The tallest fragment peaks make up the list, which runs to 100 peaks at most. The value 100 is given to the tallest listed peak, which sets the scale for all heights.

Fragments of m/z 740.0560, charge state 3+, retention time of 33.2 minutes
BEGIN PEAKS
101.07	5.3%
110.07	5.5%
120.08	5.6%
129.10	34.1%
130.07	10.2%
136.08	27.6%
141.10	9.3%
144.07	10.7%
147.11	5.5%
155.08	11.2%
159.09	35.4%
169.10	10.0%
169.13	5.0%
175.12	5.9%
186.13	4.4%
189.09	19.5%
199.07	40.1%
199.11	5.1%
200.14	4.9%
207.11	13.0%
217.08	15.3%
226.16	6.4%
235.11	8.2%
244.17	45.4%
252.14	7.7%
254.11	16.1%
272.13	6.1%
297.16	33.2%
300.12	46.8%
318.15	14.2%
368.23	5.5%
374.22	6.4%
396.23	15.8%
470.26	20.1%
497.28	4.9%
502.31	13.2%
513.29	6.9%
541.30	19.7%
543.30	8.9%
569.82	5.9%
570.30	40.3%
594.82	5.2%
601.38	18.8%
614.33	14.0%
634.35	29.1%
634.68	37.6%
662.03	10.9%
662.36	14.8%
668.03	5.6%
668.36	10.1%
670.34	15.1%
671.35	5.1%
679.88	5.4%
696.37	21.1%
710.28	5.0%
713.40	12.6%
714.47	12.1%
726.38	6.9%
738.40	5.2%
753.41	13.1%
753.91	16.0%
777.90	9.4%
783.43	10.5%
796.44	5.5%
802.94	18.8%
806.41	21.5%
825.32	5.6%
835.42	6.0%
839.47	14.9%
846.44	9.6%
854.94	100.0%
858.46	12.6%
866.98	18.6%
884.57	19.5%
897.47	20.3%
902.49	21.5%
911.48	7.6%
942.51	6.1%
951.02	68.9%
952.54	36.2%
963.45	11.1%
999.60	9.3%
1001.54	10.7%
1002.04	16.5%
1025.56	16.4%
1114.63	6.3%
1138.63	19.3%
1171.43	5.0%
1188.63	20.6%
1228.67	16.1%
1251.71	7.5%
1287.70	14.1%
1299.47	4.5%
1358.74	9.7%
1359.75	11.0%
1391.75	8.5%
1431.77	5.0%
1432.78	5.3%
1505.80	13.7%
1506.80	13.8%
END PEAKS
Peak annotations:
Imm-Q	101.07
Imm-F	120.08
y1-18	129.10
Imm-Y	136.08
y1	147.11
a2	189.09
b2-18	199.07
b2	217.08
y2-18	226.16
y2	244.17
PAQ internal	297.16
b3-18	300.12
PAQV internal	396.23
y4	470.26
y9^2	513.29
y5	541.30
PAQVF internal	543.30
y10^2	594.82
PAQVFA internal	614.33
y17^3	634.35
y17^3 isotope	634.68
y18^3	668.03
y18^3 isotope	668.36
y6	670.34
y12-17^2	671.35
y12^2	679.88
y13^2	753.41
y13^2 isotope	753.91
y7	783.43
y14^2	802.94
y15-17^2	858.46
y15^2	866.98
y8	897.47
y16^2	902.49
y17-17^2	942.51
y17^2	951.02
y18^2	1001.54
y18^2 isotope	1002.04
y9	1025.56
y10	1188.63
y11	1287.70
y12	1358.74
y12 isotope	1359.75
y13	1505.80
y13 isotope	1506.80
Rank 1: DTTPAQVFAVYKNLEAPEPK (prob. 0.99)
Modified residues: none
Formula: C101H156N24O32
Calculated mass: 2217.1317 Da
Intensity explained: 54%
Bond coverage: 17 of 19
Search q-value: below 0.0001
From protein: Pyruvate:ferredoxin oxidoreductase (DEACI_1060, A0A8S0XVN2)
Protein's organism: Acididesulfobacillus acetoxydans
Precursor neutral mass: 2217.146 Da
Probable co-eluting peptide: IKGTNPDLIWLPGYYNDDGLIVKQAR, 4+, precursor 740.65. Ions: y1 175.12, y3 374.22, y4 502.31, y5 601.38, b7 726.38, b8 839.47, y8 884.57, y9 999.60, y10 1114.63, b10 1138.63, y11 1228.67, b11 1251.71

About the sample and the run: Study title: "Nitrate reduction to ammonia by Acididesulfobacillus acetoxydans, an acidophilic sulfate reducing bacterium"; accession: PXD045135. The origin of the sample is Acididesulfobacillus acetoxydans. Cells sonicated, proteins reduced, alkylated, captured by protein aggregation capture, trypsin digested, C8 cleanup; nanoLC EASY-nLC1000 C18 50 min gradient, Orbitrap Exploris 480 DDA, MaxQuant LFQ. The sample: strain: DSM 29876; material: cells; medium: anoxic basal medium with glycerol and yeast extract; time: mid-exponential phase; treatment: sulfate as electron acceptor (20 mM sulfate). The digest was prepared with trypsin. Instrument used: Orbitrap Exploris 480. Fragmentation used: HCD.